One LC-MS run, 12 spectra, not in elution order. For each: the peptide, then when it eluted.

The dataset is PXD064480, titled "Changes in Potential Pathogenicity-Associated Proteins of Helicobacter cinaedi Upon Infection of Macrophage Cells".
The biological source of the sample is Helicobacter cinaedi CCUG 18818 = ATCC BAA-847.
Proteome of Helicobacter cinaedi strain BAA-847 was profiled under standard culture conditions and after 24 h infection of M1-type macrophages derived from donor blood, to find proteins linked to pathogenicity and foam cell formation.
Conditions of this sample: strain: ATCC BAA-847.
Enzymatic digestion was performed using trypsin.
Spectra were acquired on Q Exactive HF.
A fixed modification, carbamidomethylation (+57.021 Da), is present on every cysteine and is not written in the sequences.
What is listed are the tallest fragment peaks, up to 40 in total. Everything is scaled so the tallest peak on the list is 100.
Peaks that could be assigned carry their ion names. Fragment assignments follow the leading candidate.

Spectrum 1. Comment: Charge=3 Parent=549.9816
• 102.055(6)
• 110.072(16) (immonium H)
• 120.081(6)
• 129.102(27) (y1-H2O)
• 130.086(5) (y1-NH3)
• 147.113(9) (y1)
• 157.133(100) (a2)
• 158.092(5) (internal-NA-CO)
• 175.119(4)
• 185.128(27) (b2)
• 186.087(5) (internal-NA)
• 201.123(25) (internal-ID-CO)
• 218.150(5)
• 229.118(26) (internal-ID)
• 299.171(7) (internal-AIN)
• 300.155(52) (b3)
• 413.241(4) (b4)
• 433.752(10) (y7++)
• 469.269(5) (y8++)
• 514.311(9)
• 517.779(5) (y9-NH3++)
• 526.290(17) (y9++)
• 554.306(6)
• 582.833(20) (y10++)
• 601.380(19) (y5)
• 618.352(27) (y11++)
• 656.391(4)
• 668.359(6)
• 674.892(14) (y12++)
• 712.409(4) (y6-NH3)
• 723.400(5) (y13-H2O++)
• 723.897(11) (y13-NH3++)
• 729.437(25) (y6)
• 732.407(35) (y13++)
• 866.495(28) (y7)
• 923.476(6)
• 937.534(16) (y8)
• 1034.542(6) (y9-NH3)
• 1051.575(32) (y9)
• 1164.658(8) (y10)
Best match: AIDLAINAHQGQLRK 99%
RT (min): 53.6

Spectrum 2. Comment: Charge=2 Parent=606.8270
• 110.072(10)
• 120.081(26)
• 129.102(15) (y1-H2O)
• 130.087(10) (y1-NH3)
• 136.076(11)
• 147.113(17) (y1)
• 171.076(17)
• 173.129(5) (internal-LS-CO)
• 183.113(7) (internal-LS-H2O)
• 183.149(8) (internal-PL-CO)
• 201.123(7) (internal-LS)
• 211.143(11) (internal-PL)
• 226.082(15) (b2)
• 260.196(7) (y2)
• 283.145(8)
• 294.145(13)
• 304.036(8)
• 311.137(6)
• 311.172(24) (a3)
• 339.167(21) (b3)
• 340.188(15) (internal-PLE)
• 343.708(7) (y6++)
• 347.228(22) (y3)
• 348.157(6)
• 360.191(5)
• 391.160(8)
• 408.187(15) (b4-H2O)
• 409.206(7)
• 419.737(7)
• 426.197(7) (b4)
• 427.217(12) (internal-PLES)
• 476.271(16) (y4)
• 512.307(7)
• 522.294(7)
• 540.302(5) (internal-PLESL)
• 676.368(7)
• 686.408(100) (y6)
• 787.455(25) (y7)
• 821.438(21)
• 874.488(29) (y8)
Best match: [Gln->pyro-Glu]-QNLSTPLESLK 99%
RT (min): 107.0

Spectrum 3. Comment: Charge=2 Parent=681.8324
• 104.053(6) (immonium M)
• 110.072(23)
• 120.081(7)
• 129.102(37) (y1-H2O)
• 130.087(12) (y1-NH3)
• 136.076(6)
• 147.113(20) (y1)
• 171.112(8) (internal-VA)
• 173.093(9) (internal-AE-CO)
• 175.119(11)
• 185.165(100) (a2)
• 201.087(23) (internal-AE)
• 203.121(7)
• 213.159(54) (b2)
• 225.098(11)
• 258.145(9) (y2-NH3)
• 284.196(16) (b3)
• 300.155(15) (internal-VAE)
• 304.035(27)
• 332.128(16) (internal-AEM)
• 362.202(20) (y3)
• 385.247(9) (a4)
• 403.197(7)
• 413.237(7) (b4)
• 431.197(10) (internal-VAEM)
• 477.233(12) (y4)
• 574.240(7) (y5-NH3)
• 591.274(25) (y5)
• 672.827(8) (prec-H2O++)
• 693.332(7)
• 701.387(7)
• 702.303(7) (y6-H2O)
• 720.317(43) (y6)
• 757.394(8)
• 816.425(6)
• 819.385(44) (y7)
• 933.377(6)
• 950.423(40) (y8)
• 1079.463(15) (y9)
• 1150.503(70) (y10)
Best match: IVAEMVENDSQK 99%
RT (min): 51.6

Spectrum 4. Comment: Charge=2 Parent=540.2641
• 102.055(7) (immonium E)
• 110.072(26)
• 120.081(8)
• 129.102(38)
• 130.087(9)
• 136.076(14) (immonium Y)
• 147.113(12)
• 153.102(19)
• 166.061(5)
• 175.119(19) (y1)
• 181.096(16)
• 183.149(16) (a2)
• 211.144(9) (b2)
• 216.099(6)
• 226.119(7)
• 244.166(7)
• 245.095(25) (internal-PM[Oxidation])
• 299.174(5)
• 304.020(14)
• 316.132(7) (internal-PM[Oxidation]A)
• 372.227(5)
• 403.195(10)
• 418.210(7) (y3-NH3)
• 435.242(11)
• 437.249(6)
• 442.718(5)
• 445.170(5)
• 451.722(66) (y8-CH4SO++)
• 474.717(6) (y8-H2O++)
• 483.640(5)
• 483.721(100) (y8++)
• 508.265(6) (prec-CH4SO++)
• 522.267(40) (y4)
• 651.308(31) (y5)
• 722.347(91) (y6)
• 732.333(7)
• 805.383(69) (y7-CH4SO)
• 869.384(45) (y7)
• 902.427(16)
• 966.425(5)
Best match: LPM[Oxidation]AESPYR 99%
RT (min): 47.6

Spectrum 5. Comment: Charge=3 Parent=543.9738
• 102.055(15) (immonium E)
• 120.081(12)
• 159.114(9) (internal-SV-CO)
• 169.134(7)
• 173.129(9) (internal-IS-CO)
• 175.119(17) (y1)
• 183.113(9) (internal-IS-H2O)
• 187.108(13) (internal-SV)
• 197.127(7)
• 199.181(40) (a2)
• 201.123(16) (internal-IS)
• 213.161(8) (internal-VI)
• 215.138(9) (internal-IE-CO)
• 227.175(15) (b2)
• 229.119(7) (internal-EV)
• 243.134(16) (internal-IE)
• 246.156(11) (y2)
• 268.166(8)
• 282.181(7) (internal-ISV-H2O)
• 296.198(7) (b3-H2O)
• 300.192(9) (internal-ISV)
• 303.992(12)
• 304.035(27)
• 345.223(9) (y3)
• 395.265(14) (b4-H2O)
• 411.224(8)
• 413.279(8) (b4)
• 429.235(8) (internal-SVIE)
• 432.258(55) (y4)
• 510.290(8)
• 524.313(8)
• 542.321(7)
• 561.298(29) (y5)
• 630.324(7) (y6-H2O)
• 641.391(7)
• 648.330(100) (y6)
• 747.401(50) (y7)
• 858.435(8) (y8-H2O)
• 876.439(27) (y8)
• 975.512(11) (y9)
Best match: LISVIEVEVSESVAR 99%
RT (min): 113.0

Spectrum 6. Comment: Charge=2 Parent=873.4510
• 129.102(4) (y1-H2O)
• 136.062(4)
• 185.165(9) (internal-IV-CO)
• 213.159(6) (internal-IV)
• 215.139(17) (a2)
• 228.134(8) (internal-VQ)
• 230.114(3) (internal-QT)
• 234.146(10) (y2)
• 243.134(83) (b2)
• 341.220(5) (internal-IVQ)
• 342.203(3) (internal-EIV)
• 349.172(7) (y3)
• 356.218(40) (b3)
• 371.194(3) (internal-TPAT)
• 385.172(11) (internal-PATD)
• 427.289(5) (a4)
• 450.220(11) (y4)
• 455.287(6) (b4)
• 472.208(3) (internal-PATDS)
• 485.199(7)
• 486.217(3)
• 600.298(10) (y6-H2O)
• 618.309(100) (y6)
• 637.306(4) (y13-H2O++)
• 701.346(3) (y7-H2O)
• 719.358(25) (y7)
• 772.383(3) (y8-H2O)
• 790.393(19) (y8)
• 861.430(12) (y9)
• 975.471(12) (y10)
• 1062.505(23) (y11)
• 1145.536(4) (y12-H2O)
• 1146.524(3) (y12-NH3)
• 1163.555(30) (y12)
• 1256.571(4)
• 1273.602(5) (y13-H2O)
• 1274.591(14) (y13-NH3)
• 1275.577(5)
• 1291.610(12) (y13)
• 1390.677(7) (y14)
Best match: LEIVQTSNAATPATDSK 99%
RT (min): 61.9

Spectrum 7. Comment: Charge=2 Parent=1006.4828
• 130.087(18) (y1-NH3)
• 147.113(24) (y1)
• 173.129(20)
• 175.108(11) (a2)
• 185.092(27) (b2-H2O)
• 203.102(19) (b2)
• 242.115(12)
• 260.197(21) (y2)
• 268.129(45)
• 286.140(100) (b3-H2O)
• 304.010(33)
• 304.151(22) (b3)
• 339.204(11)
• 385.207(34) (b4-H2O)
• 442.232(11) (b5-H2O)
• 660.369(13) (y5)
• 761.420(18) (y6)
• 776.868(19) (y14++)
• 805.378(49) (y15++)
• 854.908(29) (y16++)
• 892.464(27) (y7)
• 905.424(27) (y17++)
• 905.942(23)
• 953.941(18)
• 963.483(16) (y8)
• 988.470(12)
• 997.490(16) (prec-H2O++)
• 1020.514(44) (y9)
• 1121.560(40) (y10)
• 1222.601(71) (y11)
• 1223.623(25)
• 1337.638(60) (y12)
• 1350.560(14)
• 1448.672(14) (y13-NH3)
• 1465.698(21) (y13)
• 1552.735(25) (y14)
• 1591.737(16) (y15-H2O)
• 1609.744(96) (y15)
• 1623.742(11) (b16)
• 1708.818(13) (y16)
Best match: TTTVGSQDTTGAMTRDEIK 99%
RT (min): 49.2

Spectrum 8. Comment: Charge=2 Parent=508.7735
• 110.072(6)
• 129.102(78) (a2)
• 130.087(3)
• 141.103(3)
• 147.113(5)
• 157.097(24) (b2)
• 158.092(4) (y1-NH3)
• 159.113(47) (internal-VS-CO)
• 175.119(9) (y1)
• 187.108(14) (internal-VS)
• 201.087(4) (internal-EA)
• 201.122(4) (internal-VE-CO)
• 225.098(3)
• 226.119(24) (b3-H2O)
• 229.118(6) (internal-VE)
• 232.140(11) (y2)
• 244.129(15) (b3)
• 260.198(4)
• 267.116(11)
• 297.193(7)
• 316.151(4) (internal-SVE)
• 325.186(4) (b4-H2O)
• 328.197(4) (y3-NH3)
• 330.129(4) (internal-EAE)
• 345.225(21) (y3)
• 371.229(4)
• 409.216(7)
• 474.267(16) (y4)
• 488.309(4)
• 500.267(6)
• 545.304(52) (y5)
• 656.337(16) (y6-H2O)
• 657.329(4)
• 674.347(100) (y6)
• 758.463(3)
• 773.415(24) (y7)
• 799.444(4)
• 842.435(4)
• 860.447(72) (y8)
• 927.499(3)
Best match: GVSVEAELGR 99%
RT (min): 58.2

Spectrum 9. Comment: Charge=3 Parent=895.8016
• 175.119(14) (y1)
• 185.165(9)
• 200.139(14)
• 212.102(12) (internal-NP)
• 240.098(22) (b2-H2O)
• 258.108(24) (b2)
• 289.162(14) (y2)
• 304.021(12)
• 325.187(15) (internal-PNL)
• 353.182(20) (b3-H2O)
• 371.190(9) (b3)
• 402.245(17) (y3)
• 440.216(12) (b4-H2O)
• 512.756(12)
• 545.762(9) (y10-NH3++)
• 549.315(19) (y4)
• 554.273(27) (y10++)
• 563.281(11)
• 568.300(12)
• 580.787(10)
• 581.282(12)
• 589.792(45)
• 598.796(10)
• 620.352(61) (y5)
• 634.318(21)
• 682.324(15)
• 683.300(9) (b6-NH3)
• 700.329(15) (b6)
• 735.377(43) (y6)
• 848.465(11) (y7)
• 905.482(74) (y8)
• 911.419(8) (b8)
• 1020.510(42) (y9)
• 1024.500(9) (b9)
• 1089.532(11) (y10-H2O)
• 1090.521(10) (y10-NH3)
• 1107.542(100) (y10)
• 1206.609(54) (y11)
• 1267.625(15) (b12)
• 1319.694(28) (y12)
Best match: EQLSQNPNLTAAVLVSDGIDAFLNR 99%
RT (min): 128.0

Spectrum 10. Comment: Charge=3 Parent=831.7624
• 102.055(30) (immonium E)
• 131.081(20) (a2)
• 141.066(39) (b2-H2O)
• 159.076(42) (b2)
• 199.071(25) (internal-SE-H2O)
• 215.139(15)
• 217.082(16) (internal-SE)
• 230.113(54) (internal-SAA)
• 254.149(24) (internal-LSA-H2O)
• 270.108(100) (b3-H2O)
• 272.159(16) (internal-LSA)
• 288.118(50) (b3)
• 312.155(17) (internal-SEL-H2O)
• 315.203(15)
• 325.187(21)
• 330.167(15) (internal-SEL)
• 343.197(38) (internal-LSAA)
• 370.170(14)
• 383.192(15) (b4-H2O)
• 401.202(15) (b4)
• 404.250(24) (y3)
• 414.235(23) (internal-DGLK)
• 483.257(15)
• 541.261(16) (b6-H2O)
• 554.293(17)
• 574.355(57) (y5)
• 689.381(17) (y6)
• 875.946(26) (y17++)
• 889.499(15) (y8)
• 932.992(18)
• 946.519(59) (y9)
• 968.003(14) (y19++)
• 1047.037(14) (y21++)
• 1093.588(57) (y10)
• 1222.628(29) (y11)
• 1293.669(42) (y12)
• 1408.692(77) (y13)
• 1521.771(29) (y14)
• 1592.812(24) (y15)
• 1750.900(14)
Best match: ASELSAALSAAIDAEFGSLDGLKEK 99%
RT (min): 122.1

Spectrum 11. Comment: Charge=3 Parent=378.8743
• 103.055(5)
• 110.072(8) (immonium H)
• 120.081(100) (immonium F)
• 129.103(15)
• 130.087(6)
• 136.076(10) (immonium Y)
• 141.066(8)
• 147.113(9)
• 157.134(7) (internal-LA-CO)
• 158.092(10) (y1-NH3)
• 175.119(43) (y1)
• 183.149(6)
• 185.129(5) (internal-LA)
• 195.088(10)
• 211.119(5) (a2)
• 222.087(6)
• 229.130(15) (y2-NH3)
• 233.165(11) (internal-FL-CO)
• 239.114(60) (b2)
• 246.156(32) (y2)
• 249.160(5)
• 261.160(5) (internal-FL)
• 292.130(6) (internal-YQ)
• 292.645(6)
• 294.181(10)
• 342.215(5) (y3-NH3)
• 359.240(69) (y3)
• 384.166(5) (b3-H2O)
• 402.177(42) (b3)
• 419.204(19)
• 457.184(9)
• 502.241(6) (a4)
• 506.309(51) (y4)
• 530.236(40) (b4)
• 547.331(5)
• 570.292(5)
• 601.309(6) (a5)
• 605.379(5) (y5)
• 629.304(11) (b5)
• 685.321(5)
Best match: THYQVFLAR 99%
RT (min): 56.2

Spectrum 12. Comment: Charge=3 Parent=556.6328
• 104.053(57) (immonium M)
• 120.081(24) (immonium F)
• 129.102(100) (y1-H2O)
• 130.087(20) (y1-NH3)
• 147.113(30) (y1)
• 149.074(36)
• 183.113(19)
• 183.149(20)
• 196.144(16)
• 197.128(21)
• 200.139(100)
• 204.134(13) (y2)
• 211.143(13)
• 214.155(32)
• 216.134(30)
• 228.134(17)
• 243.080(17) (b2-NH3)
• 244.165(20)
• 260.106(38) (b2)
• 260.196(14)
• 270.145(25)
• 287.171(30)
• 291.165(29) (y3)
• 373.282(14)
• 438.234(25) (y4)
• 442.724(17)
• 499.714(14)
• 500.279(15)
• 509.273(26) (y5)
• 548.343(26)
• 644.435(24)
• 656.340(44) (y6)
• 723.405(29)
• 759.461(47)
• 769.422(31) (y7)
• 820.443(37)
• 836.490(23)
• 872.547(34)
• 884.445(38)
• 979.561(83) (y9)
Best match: MQVDSKPIIFAFSGK 99%
Probably mixed in: QLIDTGILIK (2+), giving y2 260.20, y3 373.28, y6 644.44, y7 759.46, y8 872.55
RT (min): 99.4